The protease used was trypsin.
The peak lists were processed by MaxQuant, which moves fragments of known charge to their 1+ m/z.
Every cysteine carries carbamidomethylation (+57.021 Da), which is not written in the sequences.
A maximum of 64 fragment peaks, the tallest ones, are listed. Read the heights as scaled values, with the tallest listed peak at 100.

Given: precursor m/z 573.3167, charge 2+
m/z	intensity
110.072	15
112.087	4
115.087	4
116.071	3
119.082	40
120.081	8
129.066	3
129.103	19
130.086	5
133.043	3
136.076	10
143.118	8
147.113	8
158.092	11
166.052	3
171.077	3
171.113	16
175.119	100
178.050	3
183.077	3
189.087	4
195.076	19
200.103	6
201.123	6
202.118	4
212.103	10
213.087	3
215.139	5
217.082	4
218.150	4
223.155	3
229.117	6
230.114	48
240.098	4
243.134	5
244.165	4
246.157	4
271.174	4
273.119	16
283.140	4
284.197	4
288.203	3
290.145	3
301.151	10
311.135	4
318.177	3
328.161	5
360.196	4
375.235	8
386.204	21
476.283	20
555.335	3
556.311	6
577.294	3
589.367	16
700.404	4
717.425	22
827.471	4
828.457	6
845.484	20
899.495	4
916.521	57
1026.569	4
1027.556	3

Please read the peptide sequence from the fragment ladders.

The precursor's neutral mass is 1144.619 Da, given m/z 573.3167 and charge 2+.

y ions, from the C-terminus, starting at water plus a proton (19.018):
y1 175.119: +156.101 = R
y2 288.203: +113.084 = L/I
y3 375.235: +87.032 = S
y4 476.283: +101.048 = T
y5 589.367: +113.084 = L/I
y6 717.425: +128.058 = Q
y7 845.484: +128.059 = Q
y8 916.521: +71.037 = A
From the last y ion up to MH+: 229.11 = a gap that may be Q + T (this step gives no order)

With a proton (1.007) as the starting point, the b ladder from the N-terminus reads:
b2 230.114: +229.107 = a gap that may be Q + T (this step gives no order)
b3 301.151: +71.037 = A

So far the sequence reads [229.107 Da]AQQLTSLR, with masses in place of the unread parts. Leu and Ile weigh the same, so both are written L.

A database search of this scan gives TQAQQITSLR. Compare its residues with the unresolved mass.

229.107 Da is TQ, whose residues add up to 229.106.
Peptide mass: 1144.620 Da (calculated).

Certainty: high
Assignments: 175.119 -> y1, 916.521 -> y8, 230.114 -> b2, 717.425 -> y6, 845.484 -> y7, 476.283 -> y4, 589.367 -> y5, 158.092 -> y1-NH3, 212.103 -> b2-H2O, 301.151 -> b3, 375.235 -> y3, 828.457 -> y7-NH3, 201.123 -> internal SL, 200.103 -> internal QA, 328.161 -> internal QAQ, 215.139 -> internal IT, 827.471 -> y7-H2O, 700.404 -> y6-NH3, 283.140 -> b3-H2O, 899.495 -> y8-NH3, 271.174 -> y2-NH3, 1026.569 -> y9-H2O, 189.087 -> internal TS, 202.118 -> a2, 112.087 -> Imm-R-NH3, 213.087 -> b2-NH3, 288.203 -> y2, 171.077 -> internal TS-H2O, 1027.556 -> y9-NH3